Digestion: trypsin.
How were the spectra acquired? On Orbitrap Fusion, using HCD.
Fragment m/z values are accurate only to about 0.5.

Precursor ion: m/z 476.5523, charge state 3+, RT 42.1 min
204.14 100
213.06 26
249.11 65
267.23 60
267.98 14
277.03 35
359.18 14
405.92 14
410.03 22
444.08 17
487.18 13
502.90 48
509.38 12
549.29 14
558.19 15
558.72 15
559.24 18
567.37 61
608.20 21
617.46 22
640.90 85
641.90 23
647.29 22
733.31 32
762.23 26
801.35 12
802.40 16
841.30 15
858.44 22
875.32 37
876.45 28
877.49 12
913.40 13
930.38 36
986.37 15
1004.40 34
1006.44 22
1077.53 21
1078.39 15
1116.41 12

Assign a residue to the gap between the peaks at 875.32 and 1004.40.
Observed 129.08, residue mass 129.04, matched to glutamate (E).

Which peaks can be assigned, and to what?
204.14  y2 +GK
647.29  y6
762.23  y7 +D
875.32  y8 +L
1004.40  y9 +E
502.90  y9(2+)
567.37  y10(2+) +E
640.90  y11(2+) +F
359.18  y4-17
1116.41  y10-17
558.19  y10-18(2+)
267.23  a2
277.03  b2-18 or b4(2+)

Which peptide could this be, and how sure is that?
FFEELDRDGDGK
Probability correct: 0.99

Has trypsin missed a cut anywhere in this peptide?
1 missed: after R7.

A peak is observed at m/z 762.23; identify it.
Peak at m/z 762.23, assigned y7: the last 7 residues (DRDGDGK), charge 1+.

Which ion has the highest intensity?
It is y2 at m/z 204.14: the last 2 residues (GK), charge 1+.

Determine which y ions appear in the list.
y2, y6, y7, y8, y9, y10 and y11.